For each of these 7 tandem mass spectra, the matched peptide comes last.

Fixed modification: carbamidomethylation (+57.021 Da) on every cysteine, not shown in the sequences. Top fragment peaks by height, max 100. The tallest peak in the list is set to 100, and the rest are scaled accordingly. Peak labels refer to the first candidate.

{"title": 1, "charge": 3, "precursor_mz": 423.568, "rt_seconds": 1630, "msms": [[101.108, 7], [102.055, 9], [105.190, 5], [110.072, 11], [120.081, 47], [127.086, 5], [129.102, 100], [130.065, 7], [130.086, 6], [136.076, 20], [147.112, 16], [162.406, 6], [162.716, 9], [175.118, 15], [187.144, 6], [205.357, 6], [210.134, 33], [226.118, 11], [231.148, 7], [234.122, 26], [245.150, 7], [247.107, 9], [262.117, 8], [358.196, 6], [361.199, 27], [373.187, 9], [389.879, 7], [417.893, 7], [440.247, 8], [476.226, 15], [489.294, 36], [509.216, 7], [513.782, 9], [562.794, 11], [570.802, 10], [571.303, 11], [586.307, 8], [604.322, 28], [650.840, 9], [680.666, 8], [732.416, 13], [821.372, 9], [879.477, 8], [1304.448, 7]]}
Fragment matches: 147.112 [y1 +K], 489.294 [y3 +WR], 245.150 [y3++], 604.322 [y4 +D], 732.416 [y5 +K], 879.477 [y6 +F], 440.247 [y6++], 513.782 [y7++ +F], 570.802 [y8++ +N], 129.102 [y1-H2O], 130.086 [y1-NH3], 586.307 [y4-H2O], 358.196 [y5-NH3++], 226.118 [b2-NH3], 373.187 [b3-NH3], 101.108 [a1], 417.893 [parent-NH3+++], 120.081 [imm F], 571.303 [y8++ isotope]
ID: KNFFKDWRK (prob. 0.99)

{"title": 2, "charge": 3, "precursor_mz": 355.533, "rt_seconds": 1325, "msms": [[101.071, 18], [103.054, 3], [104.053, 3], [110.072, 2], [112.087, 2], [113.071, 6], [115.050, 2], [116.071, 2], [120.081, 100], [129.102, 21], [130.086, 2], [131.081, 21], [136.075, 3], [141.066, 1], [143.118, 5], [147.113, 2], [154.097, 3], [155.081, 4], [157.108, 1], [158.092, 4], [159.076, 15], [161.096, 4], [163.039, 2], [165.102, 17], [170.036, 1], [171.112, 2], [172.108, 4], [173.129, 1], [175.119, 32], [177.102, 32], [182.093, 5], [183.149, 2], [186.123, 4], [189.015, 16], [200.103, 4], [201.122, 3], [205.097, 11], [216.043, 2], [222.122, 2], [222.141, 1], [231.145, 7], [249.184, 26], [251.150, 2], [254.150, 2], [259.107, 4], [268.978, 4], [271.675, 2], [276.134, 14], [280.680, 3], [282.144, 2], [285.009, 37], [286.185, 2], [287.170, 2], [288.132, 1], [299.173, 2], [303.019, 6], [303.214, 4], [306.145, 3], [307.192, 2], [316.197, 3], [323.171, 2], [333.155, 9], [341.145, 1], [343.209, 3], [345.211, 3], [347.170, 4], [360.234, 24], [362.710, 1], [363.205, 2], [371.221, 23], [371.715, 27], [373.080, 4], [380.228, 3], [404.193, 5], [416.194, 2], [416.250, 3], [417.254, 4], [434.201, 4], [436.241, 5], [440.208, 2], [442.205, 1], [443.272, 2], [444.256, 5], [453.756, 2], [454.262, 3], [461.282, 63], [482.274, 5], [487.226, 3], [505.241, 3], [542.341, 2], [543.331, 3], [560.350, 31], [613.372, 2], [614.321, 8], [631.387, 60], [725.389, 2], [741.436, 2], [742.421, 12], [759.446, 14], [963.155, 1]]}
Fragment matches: 175.119 [y1 +R], 303.214 [y2 +K], 360.234 [y3 +G], 461.282 [y4 +T], 231.145 [y4++], 560.350 [y5 +V], 280.680 [y5++], 631.387 [y6 +A], 316.197 [y6++], 759.446 [y7 +Q], 380.228 [y7++], 453.756 [y8++ +F], 482.274 [y9++ +G], 159.076 [b2 +TG], 306.145 [b3 +F], 434.201 [b4 +Q], 505.241 [b5 +A], 157.108 [y1-H2O], 158.092 [y1-NH3], 286.185 [y2-NH3], 343.209 [y3-NH3], 172.108 [y3-NH3++], 443.272 [y4-H2O], 444.256 [y4-NH3], 222.141 [y4-H2O++], 542.341 [y5-H2O], 543.331 [y5-NH3], 271.675 [y5-H2O++], 613.372 [y6-H2O], 307.192 [y6-H2O++], 741.436 [y7-H2O], 742.421 [y7-NH3], 371.221 [y7-H2O++], 371.715 [y7-NH3++], 141.066 [b2-H2O], 288.132 [b3-H2O], 416.194 [b4-H2O], 487.226 [b5-H2O], 131.081 [a2], 143.118 [internal AV-CO], 171.112 [internal AV], 173.129 [internal VT-CO], 177.102 [internal GF-CO], 186.123 [internal GK], 200.103 [internal QA], 201.122 [internal VT], 205.097 [internal GF], 276.134 [internal FQ], 287.170 [internal TGK], 299.173 [internal QAV], 333.155 [internal GFQ], 347.170 [internal FQA], 404.193 [internal GFQA], 101.071 [imm Q], 112.087 [imm R-NH3], 120.081 [imm F]
ID: TGFQAVTGKR (prob. 0.99)

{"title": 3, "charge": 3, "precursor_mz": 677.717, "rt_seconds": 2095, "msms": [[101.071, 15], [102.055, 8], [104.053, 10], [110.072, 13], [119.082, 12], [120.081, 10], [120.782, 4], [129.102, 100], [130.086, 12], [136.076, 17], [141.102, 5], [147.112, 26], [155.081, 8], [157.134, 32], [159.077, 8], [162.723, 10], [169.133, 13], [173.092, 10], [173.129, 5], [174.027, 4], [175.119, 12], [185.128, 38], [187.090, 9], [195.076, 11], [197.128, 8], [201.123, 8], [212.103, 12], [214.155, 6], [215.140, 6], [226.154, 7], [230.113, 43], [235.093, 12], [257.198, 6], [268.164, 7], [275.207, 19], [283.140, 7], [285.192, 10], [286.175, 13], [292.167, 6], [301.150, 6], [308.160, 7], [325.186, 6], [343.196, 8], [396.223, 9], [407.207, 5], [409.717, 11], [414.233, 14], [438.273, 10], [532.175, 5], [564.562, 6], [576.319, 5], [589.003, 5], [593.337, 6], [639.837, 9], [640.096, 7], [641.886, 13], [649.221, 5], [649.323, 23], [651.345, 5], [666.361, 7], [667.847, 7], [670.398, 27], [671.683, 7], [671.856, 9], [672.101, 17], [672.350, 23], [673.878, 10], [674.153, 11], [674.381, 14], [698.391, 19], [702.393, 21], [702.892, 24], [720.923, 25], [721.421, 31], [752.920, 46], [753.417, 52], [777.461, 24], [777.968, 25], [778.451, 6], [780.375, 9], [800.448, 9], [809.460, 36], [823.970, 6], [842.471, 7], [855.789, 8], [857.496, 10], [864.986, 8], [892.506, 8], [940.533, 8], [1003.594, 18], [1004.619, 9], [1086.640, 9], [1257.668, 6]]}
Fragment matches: 147.112 [y1 +K], 275.207 [y2 +K], 438.273 [y3 +Y], 1003.594 [y8], 673.878 [y11++ +PVM[Oxidation]], 702.393 [y12++ +G], 752.920 [y13++ +T], 809.460 [y14++ +L], 185.128 [b2 +LA], 286.175 [b3 +T], 414.233 [b4 +Q], 129.102 [y1-H2O], 130.086 [y1-NH3], 257.198 [y2-H2O], 1086.640 [y9-CH4SO], 641.886 [y11-CH4SO++], 670.398 [y12-CH4SO++], 777.461 [y14-CH4SO++], 800.448 [y14-H2O++], 268.164 [b3-H2O], 396.223 [b4-H2O], 157.134 [a2], 283.140 [internal ATQ-H2O], 301.150 [internal ATQ], 325.186 [internal TQL-H2O], 343.196 [internal TQL], 101.071 [imm Q], 104.053 [imm M], 136.076 [imm Y], 674.381 [y11++ isotope], 702.892 [y12++ isotope], 753.417 [y13++ isotope], 777.968 [y14-CH4SO++ isotope]
ID: LATQLTGPVM[Oxidation]PVRNVYKK (prob. 0.99)

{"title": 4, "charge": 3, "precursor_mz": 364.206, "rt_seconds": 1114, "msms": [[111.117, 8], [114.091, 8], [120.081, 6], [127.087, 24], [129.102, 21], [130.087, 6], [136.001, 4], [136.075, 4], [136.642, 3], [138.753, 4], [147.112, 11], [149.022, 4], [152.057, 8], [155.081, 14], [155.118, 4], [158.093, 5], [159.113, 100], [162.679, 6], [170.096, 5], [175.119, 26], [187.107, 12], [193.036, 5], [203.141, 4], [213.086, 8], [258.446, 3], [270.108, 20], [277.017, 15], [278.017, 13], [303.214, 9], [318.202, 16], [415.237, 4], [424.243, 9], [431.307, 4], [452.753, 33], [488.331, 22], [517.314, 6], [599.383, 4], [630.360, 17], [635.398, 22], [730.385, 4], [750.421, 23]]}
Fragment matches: 175.119 [y1 +R], 303.214 [y2 +K], 431.307 [y3 +K], 488.331 [y4 +G], 635.398 [y5 +F], 318.202 [y5++], 750.421 [y6 +D], 424.243 [y7++ +P], 452.753 [y8++ +G], 187.107 [b2 +SV], 158.093 [y1-NH3], 415.237 [y7-H2O++], 159.113 [a2], 127.087 [internal GP-CO], 155.081 [internal GP], 213.086 [internal PD], 270.108 [internal GPD], 120.081 [imm F]
ID: SVGPDFGKKR (prob. 0.99)

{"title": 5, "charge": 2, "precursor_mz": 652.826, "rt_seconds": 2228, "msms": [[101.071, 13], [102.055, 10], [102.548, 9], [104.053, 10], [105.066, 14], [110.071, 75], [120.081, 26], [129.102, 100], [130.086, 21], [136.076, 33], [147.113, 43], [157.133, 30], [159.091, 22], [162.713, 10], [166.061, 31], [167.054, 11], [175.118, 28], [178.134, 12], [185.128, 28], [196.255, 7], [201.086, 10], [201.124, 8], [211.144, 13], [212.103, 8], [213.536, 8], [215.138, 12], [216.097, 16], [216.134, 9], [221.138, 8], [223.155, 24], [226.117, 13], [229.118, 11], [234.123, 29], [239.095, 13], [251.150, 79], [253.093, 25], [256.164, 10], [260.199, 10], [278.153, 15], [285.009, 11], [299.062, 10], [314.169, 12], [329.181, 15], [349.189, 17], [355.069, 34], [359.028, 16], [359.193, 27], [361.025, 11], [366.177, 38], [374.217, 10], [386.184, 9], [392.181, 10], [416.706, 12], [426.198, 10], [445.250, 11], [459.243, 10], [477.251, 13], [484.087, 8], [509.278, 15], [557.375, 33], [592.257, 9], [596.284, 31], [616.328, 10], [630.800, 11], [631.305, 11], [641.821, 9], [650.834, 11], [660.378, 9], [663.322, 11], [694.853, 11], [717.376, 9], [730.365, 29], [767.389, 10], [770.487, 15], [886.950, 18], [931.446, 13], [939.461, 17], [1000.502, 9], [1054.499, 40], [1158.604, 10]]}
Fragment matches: 147.113 [y1 +K], 278.153 [y2 +M], 349.189 [y3 +A], 477.251 [y4 +Q], 663.322 [y5 +W], 1054.499 [y8 +DLY], 596.284 [y9++ +H], 251.150 [b2 +LH], 366.177 [b3 +D], 129.102 [y1-H2O], 130.086 [y1-NH3], 223.155 [a2], 386.184 [internal WQA], 392.181 [internal DLY], 101.071 [imm Q], 104.053 [imm M], 110.071 [imm H], 136.076 [imm Y], 159.091 [imm W]
ID: LHDLYWQAMK (prob. 0.99)

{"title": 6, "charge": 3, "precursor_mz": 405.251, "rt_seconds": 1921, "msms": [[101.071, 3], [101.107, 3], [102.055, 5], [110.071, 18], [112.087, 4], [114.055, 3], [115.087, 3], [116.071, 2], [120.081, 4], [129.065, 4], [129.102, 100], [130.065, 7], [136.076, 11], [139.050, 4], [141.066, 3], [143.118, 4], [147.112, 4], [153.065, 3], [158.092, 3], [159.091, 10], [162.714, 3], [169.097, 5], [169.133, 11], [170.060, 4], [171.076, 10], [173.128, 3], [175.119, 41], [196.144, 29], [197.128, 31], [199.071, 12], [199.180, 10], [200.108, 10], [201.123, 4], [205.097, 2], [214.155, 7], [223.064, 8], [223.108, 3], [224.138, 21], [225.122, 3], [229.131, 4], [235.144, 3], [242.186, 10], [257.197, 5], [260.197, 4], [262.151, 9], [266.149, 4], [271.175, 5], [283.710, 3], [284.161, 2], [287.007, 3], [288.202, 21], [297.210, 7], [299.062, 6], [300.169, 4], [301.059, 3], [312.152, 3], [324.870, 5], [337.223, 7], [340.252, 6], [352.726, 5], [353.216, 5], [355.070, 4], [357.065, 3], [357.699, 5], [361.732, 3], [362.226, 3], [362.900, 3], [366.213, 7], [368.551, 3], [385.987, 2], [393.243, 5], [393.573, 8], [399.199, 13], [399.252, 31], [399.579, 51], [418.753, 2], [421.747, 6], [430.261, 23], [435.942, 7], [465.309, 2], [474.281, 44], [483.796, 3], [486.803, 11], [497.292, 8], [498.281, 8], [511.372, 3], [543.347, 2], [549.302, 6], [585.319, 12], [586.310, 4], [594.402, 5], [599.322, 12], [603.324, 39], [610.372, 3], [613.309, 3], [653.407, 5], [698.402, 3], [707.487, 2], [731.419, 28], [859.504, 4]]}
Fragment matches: 175.119 [y1 +R], 288.202 [y2 +L], 474.281 [y3 +W], 603.324 [y4 +E], 731.419 [y5 +K], 366.213 [y5++], 430.261 [y6++ +K], 486.803 [y7++ +L], 324.870 [y7+++], 543.347 [y8++ +L], 158.092 [y1-NH3], 271.175 [y2-NH3], 229.131 [y3-NH3++], 585.319 [y4-H2O], 357.699 [y5-NH3++], 421.747 [y6-NH3++], 224.138 [b2-H2O], 225.122 [b2-NH3], 337.223 [b3-H2O], 594.402 [b5-NH3], 297.210 [b5-H2O++], 361.732 [b6-H2O++], 362.226 [b6-NH3++], 101.071 [a1], 214.155 [a2], 399.252 [parent-H2O+++], 399.579 [parent-NH3+++], 242.186 [internal LK], 257.197 [internal KK], 300.169 [internal WL], 101.107 [imm K], 102.055 [imm E], 112.087 [imm R-NH3], 159.091 [imm W]
ID: QLLKKEWLR (prob. 0.99)

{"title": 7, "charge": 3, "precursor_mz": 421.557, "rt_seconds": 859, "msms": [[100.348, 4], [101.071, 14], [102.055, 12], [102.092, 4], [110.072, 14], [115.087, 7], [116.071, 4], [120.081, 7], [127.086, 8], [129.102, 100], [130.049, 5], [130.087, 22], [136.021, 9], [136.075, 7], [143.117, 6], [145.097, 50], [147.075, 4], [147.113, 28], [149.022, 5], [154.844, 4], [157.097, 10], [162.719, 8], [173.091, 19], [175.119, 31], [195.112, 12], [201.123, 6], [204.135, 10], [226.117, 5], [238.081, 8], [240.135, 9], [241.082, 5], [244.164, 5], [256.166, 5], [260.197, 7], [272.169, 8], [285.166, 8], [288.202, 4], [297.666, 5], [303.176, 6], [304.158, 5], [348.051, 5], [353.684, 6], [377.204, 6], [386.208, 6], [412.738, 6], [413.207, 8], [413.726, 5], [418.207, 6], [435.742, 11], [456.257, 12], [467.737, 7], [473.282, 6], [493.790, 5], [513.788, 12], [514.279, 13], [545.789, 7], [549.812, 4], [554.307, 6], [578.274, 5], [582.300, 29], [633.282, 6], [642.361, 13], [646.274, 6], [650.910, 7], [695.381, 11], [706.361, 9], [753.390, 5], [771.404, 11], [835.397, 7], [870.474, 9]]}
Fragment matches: 175.119 [y1 +R], 303.176 [y2 +Q], 578.274 [y4 +M[Oxidation]Q], 706.361 [y5 +K], 353.684 [y5++], 835.397 [y6 +E], 418.207 [y6++], 467.737 [y7++ +V], 545.789 [y9++ +GV], 173.091 [b2 +TA], 285.166 [y2-H2O], 642.361 [y5-CH4SO], 771.404 [y6-CH4SO], 386.208 [y6-CH4SO++], 870.474 [y7-CH4SO], 435.742 [y7-CH4SO++], 513.788 [y9-CH4SO++], 145.097 [a2], 256.166 [internal GVV], 101.071 [imm Q], 102.055 [imm E]
ID: TAGVVEKM[Oxidation]QQR (prob. 0.99)

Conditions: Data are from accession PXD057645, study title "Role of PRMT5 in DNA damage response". The analysed material came from Homo sapiens. Protein cleavage by trypsin. The fragmentation method was HCD, and the measurements were made on Orbitrap Exploris 240.